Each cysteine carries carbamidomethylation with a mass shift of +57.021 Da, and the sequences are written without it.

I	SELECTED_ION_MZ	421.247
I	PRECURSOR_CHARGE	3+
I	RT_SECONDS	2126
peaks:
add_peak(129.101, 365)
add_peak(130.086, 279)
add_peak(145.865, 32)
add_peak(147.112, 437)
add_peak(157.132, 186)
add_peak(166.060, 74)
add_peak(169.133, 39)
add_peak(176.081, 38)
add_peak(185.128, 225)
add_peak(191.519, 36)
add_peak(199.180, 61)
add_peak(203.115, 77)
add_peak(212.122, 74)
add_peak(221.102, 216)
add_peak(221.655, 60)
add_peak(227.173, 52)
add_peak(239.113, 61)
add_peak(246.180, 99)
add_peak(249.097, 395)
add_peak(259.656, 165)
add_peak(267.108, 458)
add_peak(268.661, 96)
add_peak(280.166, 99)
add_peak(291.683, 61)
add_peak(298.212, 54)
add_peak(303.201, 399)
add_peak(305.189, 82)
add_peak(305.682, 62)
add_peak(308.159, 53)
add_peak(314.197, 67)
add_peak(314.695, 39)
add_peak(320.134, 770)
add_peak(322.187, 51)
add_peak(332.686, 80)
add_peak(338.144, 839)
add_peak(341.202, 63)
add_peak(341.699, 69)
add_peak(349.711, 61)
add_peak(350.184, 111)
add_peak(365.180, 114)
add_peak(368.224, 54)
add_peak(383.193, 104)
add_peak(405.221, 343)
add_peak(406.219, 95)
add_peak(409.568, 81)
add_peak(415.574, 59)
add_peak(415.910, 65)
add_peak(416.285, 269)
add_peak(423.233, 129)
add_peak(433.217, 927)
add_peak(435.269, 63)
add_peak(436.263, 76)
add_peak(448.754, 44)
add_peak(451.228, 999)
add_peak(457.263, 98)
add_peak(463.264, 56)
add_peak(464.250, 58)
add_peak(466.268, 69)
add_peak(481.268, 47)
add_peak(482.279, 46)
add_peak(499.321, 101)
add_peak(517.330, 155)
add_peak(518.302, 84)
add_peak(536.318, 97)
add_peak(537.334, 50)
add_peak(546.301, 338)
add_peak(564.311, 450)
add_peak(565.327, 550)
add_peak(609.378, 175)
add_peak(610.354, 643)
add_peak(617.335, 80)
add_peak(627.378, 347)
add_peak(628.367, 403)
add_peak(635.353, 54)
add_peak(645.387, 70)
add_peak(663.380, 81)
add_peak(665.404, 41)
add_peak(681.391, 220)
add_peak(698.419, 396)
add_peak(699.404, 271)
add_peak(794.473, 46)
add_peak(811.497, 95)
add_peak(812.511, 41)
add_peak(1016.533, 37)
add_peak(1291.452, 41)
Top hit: EHALLAQT[Dehydrated]LGVK
Conf.: tentative, 60%
Runners-up: none
Annotated peaks: 129.101 [y1-H2O]; 130.086 [y1-NH3]; 147.112 [y1]; 157.132 [internal-AL-CO]; 185.128 [internal-AL]; 199.180 [internal-LL-CO]; 227.173 [internal-LL]; 239.113 [a2]; 246.180 [y2]; 249.097 [b2-H2O]; 267.108 [b2]; 298.212 [internal-ALL]; 303.201 [y3]; 305.189 [y6-H2O²⁺]; 305.682 [y6-NH3²⁺]; 314.197 [y6²⁺]; 320.134 [b3-H2O]; 322.187 [internal-HAL]; 338.144 [b3]; 341.202 [y7-NH3²⁺]; 349.711 [y7²⁺]; 415.574 [precursor-NH3³⁺]; 415.910 [precursor-NH3³⁺ iso1]; 416.285 [y4]; 423.233 [a4]; 433.217 [b4-H2O]; 435.269 [internal-HALL]; 451.228 [b4]; 499.321 [y5]; 536.318 [a5]; 546.301 [b5-H2O]; 564.311 [b5]; 610.354 [y6-NH3]; 617.335 [b6-H2O]; 627.378 [y6]; 635.353 [b6]; 681.391 [y7-NH3]; 698.419 [y7]; 794.473 [y8-NH3]; 811.497 [y8]

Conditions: The sample is from Caenorhabditis elegans. Immunoprecipitation-mass spectrometry was used to identify protein components of PGL granules in heat-stressed Caenorhabditis elegans embryos. GFP::PGL-3 was pulled down with GFP-Trap beads from extracts of embryos grown at 26 °C and compared with a GFP-only control pull-down. The sample: material: embryos; treatment: heat stress (26 °C); extract: GFP-Trap immunoprecipitation. Cleavage enzyme: trypsin. Fragment spectra were generated by HCD and measured on Orbitrap Exploris 480.